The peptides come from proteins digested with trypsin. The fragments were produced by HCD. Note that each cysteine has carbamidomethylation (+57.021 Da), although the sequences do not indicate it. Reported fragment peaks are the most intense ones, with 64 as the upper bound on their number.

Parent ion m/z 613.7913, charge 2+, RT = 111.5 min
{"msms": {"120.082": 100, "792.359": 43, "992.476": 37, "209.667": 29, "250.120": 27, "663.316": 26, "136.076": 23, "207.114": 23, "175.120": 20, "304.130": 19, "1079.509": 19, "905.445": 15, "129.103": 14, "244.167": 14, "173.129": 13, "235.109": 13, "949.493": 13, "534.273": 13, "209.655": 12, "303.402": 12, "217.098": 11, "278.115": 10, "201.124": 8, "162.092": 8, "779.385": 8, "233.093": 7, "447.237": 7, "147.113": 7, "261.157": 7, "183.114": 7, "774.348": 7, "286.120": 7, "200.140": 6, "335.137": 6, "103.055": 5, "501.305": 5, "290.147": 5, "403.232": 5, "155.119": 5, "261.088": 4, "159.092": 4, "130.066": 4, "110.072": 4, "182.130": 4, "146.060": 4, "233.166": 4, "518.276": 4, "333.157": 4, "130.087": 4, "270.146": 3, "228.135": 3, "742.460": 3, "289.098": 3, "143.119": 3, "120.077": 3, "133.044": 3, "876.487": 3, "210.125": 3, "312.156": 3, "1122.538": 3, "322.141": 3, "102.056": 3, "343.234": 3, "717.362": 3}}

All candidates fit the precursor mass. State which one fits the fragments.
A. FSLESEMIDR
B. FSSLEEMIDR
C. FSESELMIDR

It's B: FSSLEEMIDR.

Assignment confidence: 99%
Peak labels:
175.120,y1
290.147,y2
403.232,y3
534.273,y4
663.316,y5
792.359,y6
905.445,y7
992.476,y8
1079.509,y9
235.109,b2
322.141,b3
774.348,y6-H2O
217.098,b2-H2O
304.130,b3-H2O
207.114,a2
173.129,internal-SL-CO
183.114,internal-SL-H2O
201.124,internal-SL
102.056,imm. E
120.082,imm. F
Likely co-fragmented peptide: NYGINFAWNK, charge 2, m/z 613.81; its peaks: y1 147.113, y2 261.157, b2 278.115, b3 335.137, y3 447.237, y4 518.276, y6 779.385, y8 949.493